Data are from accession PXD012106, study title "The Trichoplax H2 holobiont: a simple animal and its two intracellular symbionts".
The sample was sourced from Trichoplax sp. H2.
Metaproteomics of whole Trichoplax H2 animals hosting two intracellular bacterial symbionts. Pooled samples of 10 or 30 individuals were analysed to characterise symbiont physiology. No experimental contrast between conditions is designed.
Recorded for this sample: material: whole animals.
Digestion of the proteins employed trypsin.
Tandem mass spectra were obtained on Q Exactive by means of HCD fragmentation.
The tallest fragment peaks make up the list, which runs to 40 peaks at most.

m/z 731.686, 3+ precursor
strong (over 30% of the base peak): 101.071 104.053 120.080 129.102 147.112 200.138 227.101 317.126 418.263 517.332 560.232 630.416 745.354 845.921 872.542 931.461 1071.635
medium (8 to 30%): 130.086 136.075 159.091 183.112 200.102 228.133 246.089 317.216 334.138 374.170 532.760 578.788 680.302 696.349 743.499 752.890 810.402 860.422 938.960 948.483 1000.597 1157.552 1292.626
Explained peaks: 101.07: imm Q | 104.05: imm M | 120.08: imm F | 129.10: y1-H2O | 130.09: y1-NH3 | 147.11: y1 | 159.09: imm W | 317.13: b3 | 532.76: y8++ | 680.30: y5 | 696.35: y11++ | 752.89: y12++ | 810.40: y13++ | 845.92: y14++ | 938.96: y15++ | 1292.63: y10
Peptide candidates:
  MGQWADIVIDDRLPC[Carbamidomethyl]FEK (very high, 99%)
Modifications: carbamidomethylation on C15
Intensity explained: 46%
Source protein: Calpain catalytic domain-containing protein (TRIADDRAFT_21543, B3RNL8)
Neutral mass: 2192.036 Da